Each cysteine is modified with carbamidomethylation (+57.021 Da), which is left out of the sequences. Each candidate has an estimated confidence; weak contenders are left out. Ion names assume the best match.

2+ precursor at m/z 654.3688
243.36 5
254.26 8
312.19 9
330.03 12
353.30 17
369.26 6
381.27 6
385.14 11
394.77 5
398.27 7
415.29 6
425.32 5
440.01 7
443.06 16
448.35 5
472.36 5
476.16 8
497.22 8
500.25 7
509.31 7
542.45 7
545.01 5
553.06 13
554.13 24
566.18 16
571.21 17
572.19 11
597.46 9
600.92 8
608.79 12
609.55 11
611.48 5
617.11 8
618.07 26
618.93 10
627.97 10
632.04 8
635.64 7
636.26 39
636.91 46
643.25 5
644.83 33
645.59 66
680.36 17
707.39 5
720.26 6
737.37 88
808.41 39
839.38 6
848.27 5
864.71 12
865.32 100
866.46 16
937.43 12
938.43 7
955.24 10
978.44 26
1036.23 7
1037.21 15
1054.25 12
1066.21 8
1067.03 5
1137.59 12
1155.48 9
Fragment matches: y10 = 865.32; y8 = 737.37; parent-H2O²⁺ = 645.59; y9 = 808.41; y11 = 978.44; y12²⁺ or b6-NH3 = 554.13; b6 = 571.21; y3 = 353.30; y7 = 680.36; b4 = 443.06; y6 = 566.18; y10 isotope = 866.46; b6-H2O = 553.06; b12 = 1054.25; b11-H2O = 937.43; b3 = 330.03; b13-H2O = 1137.59; b11 = 955.24; b7 = 627.97; b3-H2O = 312.19; b13 = 1155.48; y2 = 254.26; y5 = 509.31; b5 = 500.25; b10-NH3 = 839.38; a4 = 415.29; y8-NH3 = 720.26; y8²⁺ = 369.26; a5 = 472.36; y10-NH3 = 848.27; b4-H2O = 425.32
Best hit: ISELGAGNGGVVTK(+6.02)
Est. probability: 99%
Also possible: none found
Mods: a heavy SILAC label on K14
Chemical formula: C49[13C]6H96N16O20
Calculated monoisotopic mass: 1306.7188 Da
Error: +3.2 ppm
Intensity explained: 62%
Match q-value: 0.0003
Protein: Dual specificity mitogen-activated protein kinase kinase 2 (Map2k2, Q63932)
Precursor neutral mass: 1306.723 Da
Residues whose order the peaks leave open: I1-E3, G10-V11

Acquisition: Organism of origin: Mus musculus. Sample details: strain: TtT/GF; material: cultured cells; silac mix: vehicle (light) and SB431542 TGFβ receptor I inhibitor (heavy); fraction: fraction 11. Proteolytic enzyme: trypsin. Recorded on LTQ Orbitrap. MS2 resolution: low (0.5 m/z tolerance).